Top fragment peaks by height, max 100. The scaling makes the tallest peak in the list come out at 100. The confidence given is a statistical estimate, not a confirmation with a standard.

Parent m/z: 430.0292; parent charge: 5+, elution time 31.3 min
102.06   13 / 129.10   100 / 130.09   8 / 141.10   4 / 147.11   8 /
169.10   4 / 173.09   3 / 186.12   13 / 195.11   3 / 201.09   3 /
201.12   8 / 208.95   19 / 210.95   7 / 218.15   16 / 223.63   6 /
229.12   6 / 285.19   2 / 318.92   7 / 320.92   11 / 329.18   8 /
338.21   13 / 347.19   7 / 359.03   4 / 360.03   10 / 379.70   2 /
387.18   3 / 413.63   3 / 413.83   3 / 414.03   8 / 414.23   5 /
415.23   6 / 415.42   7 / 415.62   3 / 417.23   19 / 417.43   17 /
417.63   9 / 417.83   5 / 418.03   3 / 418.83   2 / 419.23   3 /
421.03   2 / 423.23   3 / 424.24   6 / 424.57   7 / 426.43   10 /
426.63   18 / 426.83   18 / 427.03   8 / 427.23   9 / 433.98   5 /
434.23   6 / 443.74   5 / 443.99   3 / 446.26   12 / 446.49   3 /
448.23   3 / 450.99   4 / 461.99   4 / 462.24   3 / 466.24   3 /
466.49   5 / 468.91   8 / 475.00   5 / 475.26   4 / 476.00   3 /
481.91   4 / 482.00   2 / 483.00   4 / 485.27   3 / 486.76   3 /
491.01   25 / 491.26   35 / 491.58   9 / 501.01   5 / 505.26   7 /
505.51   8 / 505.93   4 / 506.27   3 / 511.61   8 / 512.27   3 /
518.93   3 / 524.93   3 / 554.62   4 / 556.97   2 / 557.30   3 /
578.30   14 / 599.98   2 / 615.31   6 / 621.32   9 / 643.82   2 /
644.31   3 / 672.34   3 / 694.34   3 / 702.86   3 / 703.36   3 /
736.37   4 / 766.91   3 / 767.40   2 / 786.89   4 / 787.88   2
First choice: GKVEAEKARPM[Oxidation]EETKVEAK
Confidence: 99%
Mods: oxidation on M11; Molecular formula: C90H156N26O32S; Monoisotopic mass: 2145.1100 Da; Error: -0.2 ppm
Marked peaks: 102.06 -> Imm-E; 129.10 -> y1-H2O; 130.09 -> y1-NH3; 147.11 -> y1; 169.10 -> b2-NH3; 186.12 -> b2; 201.12 -> y2-NH3; 218.15 -> y2; 223.63 -> y4++; 285.19 -> b3; 329.18 -> y3-H2O; 338.21 -> y6++; 347.19 -> y3; 414.23 -> b4; 417.23 -> precursor-CH4SO^5; 417.43 -> precursor-CH4SO^5 iso1; 417.63 -> precursor-CH4SO^5 iso2; 417.83 -> precursor-CH4SO^5 iso3; 426.43 -> precursor-H2O^5; 426.63 -> precursor-NH3^5; 426.83 -> precursor-NH3^5 iso1; 427.03 -> precursor-NH3^5 iso2; 427.23 -> precursor-NH3^5 iso3; 446.26 -> y4; 448.23 -> b12+++; 468.91 -> y12+++; 511.61 -> y13+++; 524.93 -> b14+++; 554.62 -> y14+++; 578.30 -> y15+++; 621.32 -> y16+++; 702.86 -> y12++; 703.36 -> y12++ iso1; 736.37 -> b13++; 766.91 -> y13++; 786.89 -> b14++

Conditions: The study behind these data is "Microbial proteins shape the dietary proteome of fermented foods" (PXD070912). Sample conditions: material: tempeh; extract: SDS lysate, S-Trap tryptic peptides. For digestion, trypsin was used. For these measurements the instrument was Orbitrap Exploris 480 and fragmentation was done by HCD.